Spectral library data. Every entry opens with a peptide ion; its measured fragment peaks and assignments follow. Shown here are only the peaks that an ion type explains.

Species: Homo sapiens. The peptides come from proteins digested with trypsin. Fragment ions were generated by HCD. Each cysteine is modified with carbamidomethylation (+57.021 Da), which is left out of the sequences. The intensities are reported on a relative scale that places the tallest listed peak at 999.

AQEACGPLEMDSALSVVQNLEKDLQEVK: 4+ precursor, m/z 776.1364
```
mz 814.94 intens 999 [y(14)²⁺]
mz 871.49 intens 715 [y(15)²⁺]
mz 200.10 intens 580 [b(2)]
mz 1343.71 intens 557 [y(11)]
mz 617.23 intens 500 [b(6)]
mz 721.89 intens 484 [y(12)²⁺]
mz 956.42 intens 471 [b(9)]
mz 329.15 intens 463 [b(3)]
mz 616.37 intens 439 [y(5)]
mz 246.18 intens 393 [y(2)]
mz 183.08 intens 381 [b(2)-NH3]
mz 129.10 intens 355 [y(1)-H2O]
mz 147.11 intens 346 [y(1)]
mz 1008.03 intens 342 [y(18)²⁺]
mz 907.00 intens 330 [y(16)²⁺]
mz 1326.69 intens 317 [y(11)-NH3]
mz 988.52 intens 315 [y(8)]
mz 771.43 intens 312 [y(13)²⁺]
mz 859.49 intens 298 [y(7)]
mz 950.52 intens 295 [y(17)²⁺]
mz 731.39 intens 286 [y(6)]
mz 228.13 intens 283 [internal-VQ]
mz 1442.77 intens 272 [y(12)]
mz 340.19 intens 271 [internal-PLE]
mz 258.11 intens 258 [internal-QE]
mz 247.07 intens 258 [internal-MD]
mz 503.28 intens 255 [y(4)]
mz 560.21 intens 254 [b(5)]
mz 397.21 intens 238 [internal-GPLE]
mz 827.37 intens 223 [b(8)]
mz 1215.65 intens 222 [y(10)]
mz 1073.56 intens 220 [y(19)²⁺]
mz 375.22 intens 218 [y(3)]
mz 312.12 intens 202 [b(3)-NH3]
mz 672.36 intens 200 [y(11)²⁺]
```
Match confidence: 99%

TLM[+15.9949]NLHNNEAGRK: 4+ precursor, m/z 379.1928
```
mz 187.14 intens 999 [a(2)]
mz 431.27 intens 500 [y(4)]
mz 463.24 intens 325 [y(8)²⁺]
mz 360.24 intens 261 [y(3)]
mz 576.80 intens 217 [y(10)²⁺]
mz 216.14 intens 187 [y(4)²⁺]
mz 788.40 intens 182 [y(7)]
mz 110.07 intens 179 [imm(H)]
mz 618.31 intens 174 [y(11)-CH4SO²⁺]
mz 519.78 intens 152 [y(9)²⁺]
mz 394.71 intens 93 [y(7)²⁺]
mz 650.31 intens 82 [y(11)²⁺]
mz 674.36 intens 79 [y(6)]
mz 560.31 intens 70 [y(5)]
mz 454.72 intens 69 [y(8)-NH3²⁺]
mz 471.57 intens 68 [y(12)³⁺]
mz 771.37 intens 66 [y(7)-NH3]
mz 262.09 intens 58 [internal-M[+15.9949]N]
mz 251.15 intens 53 [internal-LH]
mz 197.13 intens 51 [b(2)-H2O]
mz 147.11 intens 48 [y(1)]
mz 129.10 intens 47 [y(1)-H2O]
```
Match confidence: 99%

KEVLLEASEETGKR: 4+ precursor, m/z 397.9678
```
mz 470.30 intens 999 [b(4)]
mz 403.70 intens 753 [y(7)²⁺]
mz 494.74 intens 681 [y(9)-H2O²⁺]
mz 439.22 intens 652 [y(8)²⁺]
mz 590.32 intens 548 [y(5)]
mz 461.28 intens 513 [y(4)]
mz 583.38 intens 344 [b(5)]
mz 806.40 intens 285 [y(7)]
mz 258.14 intens 270 [b(2)]
mz 719.37 intens 257 [y(6)]
mz 357.21 intens 243 [b(3)]
mz 503.74 intens 242 [y(9)²⁺]
mz 360.23 intens 231 [y(3)]
mz 351.18 intens 201 [y(6)-H2O²⁺]
mz 217.08 intens 200 [internal-SE]
mz 175.12 intens 198 [y(1)]
mz 360.19 intens 133 [y(6)²⁺]
mz 189.09 intens 133 [internal-SE-CO]
mz 452.29 intens 126 [b(4)-H2O]
mz 442.30 intens 114 [a(4)]
mz 339.20 intens 111 [b(3)-H2O]
mz 430.22 intens 100 [y(8)-H2O²⁺]
mz 394.70 intens 99 [y(7)-H2O²⁺]
mz 286.66 intens 95 [y(5)-H2O²⁺]
mz 712.42 intens 86 [b(6)]
mz 240.13 intens 84 [b(2)-H2O]
mz 572.31 intens 82 [y(5)-H2O]
mz 199.07 intens 82 [internal-SE-H2O]
```
Match confidence: 99%

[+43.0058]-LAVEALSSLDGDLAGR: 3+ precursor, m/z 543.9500
```
mz 703.34 intens 999 [y(7)]
mz 588.31 intens 726 [y(6)]
mz 157.10 intens 724 [b(1)]
mz 228.13 intens 682 [b(2)]
mz 129.10 intens 653 [a(1)]
mz 416.26 intens 530 [y(4)]
mz 303.18 intens 390 [y(3)]
mz 527.28 intens 383 [b(5)]
mz 300.16 intens 338 [internal-AVE]
mz 990.49 intens 309 [y(10)]
mz 327.20 intens 302 [b(3)]
mz 456.24 intens 289 [b(4)]
mz 229.12 intens 270 [internal-VE]
mz 232.14 intens 181 [y(2)]
mz 201.12 intens 180 [internal-LS]
mz 531.29 intens 172 [y(5)]
mz 173.13 intens 167 [internal-LS-CO]
mz 185.13 intens 166 [internal-AL]
mz 816.42 intens 165 [y(8)]
mz 903.45 intens 160 [y(9)]
mz 171.11 intens 160 [internal-AV]
mz 201.09 intens 133 [internal-EA]
mz 157.13 intens 130 [internal-AL-CO]
mz 371.19 intens 111 [internal-AVEA]
mz 175.12 intens 106 [y(1)]
mz 143.12 intens 104 [internal-AV-CO]
mz 640.37 intens 86 [b(6)]
mz 288.08 intens 84 [internal-DGD]
mz 685.33 intens 77 [y(7)-H2O]
mz 299.21 intens 72 [a(3)]
mz 316.15 intens 64 [internal-SLD]
mz 314.17 intens 63 [internal-EAL]
```
Match confidence: 99%

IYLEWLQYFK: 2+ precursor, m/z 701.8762
```
mz 249.16 intens 999 [a(2)]
mz 1126.59 intens 818 [y(8)]
mz 277.15 intens 639 [b(2)]
mz 884.47 intens 541 [y(6)]
mz 1013.51 intens 485 [y(7)]
mz 698.39 intens 231 [y(5)]
mz 1289.66 intens 231 [y(9)]
mz 585.30 intens 205 [y(4)]
mz 457.24 intens 192 [y(3)]
mz 242.15 intens 159 [internal-LQ]
mz 215.14 intens 131 [internal-LE-CO]
mz 568.28 intens 105 [y(4)-NH3]
mz 294.18 intens 101 [y(2)]
mz 243.13 intens 93 [internal-LE]
mz 428.23 intens 86 [internal-WLQ]
mz 995.50 intens 80 [y(7)-H2O]
mz 406.19 intens 77 [internal-YLE]
```
Match confidence: 99%